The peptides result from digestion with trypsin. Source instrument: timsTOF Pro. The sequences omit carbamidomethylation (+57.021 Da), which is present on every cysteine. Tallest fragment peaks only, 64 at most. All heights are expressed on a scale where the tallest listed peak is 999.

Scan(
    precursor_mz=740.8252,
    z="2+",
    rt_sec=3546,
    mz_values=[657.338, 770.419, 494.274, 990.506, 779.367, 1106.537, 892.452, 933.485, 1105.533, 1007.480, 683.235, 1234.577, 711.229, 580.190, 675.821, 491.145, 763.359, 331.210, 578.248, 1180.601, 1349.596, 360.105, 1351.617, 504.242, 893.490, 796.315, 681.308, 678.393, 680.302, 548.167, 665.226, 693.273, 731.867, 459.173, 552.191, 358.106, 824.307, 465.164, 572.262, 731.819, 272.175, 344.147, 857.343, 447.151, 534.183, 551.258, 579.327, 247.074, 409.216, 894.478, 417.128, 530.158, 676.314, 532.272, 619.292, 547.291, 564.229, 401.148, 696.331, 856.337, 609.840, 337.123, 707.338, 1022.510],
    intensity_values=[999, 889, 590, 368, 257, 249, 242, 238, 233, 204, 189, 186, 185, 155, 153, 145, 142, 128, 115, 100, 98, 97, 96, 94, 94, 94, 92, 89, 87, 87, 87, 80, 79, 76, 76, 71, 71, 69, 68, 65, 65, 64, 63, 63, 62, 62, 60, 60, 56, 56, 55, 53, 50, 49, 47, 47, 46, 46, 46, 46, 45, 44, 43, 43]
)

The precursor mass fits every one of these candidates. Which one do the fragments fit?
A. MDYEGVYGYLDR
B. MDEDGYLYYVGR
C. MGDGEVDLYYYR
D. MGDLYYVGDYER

Choose B, MDEDGYLYYVGR.

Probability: 0.99
Matched peaks:
- b(2), 247.074
- y(3), 331.210
- b(3)-H2O, 358.106
- internal-DED, 360.105
- internal-DEDG, 417.128
- internal-EDGY, 465.164
- b(4), 491.145
- y(4), 494.274
- b(5)-H2O, 530.158
- b(5), 548.167
- y(5), 657.338
- a(6), 683.235
- b(6), 711.229
- p-H2O²⁺, 731.819
- y(6), 770.419
- a(7), 796.315
- b(7), 824.307
- y(7), 933.485
- y(8), 990.506
- y(9), 1105.533
- y(9) 13C, 1106.537
- y(10), 1234.577
- y(11), 1349.596